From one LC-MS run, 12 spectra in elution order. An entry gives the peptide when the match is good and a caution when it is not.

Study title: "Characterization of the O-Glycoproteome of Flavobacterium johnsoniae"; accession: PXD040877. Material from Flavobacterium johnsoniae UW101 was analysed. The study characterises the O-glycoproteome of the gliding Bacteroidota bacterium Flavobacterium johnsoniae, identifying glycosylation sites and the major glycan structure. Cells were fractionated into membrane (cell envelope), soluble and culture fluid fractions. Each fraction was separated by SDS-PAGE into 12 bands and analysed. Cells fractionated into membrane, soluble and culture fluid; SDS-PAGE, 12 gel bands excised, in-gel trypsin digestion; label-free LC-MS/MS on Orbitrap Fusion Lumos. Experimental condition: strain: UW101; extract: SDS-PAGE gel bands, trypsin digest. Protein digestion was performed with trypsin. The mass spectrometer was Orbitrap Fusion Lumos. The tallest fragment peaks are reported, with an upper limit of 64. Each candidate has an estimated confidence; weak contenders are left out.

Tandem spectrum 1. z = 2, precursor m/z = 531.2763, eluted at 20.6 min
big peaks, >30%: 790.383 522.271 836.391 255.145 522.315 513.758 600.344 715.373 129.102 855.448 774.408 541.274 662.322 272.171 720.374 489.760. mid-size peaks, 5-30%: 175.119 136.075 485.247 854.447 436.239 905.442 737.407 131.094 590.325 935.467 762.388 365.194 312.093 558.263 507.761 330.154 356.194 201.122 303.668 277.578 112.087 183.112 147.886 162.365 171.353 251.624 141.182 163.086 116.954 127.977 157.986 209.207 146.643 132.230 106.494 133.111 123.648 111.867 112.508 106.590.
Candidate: unassigned

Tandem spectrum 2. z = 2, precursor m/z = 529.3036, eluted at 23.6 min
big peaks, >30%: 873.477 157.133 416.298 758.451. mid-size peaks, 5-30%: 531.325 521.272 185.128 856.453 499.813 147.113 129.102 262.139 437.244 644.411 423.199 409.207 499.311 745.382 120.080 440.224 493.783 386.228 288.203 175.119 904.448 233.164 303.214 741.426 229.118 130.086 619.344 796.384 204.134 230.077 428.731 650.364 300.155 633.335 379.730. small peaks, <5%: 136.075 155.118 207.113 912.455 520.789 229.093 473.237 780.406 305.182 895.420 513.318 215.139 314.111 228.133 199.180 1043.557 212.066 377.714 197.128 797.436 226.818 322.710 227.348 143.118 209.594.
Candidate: AIDLNVLGSR
Assignment confidence: 55%
Also possible: AIDNLVLGSR (prob. 5%)
These differ by one swap of neighbours.
Peak assignments for the first candidate:
m/z 175.12: y1
m/z 531.33: y5
m/z 758.45: y7
m/z 379.73: y7^2
m/z 873.48: y8
m/z 437.24: y8^2
m/z 493.78: y9^2
m/z 185.13: b2
m/z 300.16: b3
m/z 513.32: y5-H2O
m/z 741.43: y7-NH3
m/z 856.45: y8-NH3
m/z 428.73: y8-NH3^2
m/z 157.13: a2
m/z 520.79: precursor-NH3^2
m/z 228.13: int. LN
m/z 229.12: int. ID

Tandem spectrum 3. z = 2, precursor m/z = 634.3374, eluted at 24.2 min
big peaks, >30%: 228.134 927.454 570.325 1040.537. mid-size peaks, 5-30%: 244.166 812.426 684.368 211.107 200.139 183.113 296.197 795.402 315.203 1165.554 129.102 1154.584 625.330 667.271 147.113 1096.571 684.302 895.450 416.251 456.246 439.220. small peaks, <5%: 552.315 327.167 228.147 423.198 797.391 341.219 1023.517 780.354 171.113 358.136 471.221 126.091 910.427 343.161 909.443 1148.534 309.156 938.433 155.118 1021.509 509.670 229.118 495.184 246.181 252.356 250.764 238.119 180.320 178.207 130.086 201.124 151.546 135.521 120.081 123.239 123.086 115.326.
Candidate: LNIKHEEQEK
Assignment confidence: 50%
Also possible: none
Peak assignments:
m/z 147.11: y1
m/z 927.45: y7
m/z 1040.54: y8
m/z 1154.58: y9
m/z 228.13: b2
m/z 341.22: b3
m/z 129.10: y1-H2O
m/z 130.09: y1-NH3
m/z 909.44: y7-H2O
m/z 910.43: y7-NH3
m/z 1023.52: y8-NH3
m/z 211.11: b2-NH3
m/z 200.14: a2
m/z 625.33: precursor-H2O^2

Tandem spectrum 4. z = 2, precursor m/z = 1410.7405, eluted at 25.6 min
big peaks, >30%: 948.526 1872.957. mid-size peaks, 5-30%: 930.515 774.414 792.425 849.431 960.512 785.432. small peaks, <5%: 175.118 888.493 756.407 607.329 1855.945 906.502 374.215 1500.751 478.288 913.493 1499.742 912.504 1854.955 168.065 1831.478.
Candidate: unknown

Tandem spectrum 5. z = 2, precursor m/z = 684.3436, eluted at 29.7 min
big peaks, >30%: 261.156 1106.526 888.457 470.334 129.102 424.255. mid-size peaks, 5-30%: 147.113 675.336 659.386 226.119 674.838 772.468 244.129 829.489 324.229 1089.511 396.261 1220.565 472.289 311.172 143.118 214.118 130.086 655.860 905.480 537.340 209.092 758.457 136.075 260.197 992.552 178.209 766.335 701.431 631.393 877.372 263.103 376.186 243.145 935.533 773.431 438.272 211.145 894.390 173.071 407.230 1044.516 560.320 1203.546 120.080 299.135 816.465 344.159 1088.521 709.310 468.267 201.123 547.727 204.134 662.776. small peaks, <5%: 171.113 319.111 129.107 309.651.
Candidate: none found

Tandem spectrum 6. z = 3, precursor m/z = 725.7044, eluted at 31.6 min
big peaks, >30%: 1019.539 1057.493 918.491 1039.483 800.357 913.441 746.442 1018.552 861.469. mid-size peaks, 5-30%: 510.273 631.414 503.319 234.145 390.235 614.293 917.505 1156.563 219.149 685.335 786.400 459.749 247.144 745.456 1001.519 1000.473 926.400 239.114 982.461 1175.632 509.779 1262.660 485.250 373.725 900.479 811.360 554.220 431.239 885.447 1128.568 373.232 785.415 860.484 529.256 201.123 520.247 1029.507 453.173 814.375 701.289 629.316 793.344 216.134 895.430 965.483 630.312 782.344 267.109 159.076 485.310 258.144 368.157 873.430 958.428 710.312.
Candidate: unidentified

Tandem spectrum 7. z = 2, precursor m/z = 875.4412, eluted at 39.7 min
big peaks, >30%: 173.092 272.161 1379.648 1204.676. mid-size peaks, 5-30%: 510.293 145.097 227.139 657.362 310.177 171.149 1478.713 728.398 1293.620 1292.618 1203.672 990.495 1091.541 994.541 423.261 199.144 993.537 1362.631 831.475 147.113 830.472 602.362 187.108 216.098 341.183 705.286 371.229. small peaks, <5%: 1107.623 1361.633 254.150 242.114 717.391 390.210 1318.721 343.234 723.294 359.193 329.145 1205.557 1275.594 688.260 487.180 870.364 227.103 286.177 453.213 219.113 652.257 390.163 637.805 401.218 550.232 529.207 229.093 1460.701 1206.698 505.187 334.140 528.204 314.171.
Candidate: none found

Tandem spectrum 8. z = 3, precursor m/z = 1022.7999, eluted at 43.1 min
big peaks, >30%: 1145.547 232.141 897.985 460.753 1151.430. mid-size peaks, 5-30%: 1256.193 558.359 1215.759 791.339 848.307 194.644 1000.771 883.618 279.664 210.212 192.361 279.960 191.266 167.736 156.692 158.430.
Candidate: no reliable match

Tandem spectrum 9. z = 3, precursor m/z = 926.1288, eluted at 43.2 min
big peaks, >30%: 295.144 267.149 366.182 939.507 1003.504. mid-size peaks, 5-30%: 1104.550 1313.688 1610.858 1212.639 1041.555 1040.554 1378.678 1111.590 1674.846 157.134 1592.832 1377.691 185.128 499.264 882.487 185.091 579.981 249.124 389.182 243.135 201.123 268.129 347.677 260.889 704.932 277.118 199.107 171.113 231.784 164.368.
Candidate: not identified

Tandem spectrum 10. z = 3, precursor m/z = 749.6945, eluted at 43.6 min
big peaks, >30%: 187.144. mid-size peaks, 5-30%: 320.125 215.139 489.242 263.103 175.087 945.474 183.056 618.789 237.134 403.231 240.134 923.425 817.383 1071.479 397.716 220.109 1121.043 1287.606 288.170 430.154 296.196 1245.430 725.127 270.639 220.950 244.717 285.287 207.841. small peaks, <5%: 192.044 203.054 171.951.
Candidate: no peptide assigned

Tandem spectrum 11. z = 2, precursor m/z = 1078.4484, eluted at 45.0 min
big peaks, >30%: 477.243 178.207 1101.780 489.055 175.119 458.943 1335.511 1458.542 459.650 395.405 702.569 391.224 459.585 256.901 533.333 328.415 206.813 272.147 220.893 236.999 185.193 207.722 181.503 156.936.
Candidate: unknown

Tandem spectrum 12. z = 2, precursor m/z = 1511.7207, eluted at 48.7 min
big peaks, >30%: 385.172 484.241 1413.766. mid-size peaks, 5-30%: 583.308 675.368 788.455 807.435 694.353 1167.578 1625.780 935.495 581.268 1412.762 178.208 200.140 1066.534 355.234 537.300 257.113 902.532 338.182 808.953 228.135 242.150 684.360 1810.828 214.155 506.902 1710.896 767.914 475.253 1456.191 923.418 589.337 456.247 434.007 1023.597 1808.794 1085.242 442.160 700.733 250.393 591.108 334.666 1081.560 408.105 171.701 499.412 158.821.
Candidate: no peptide assigned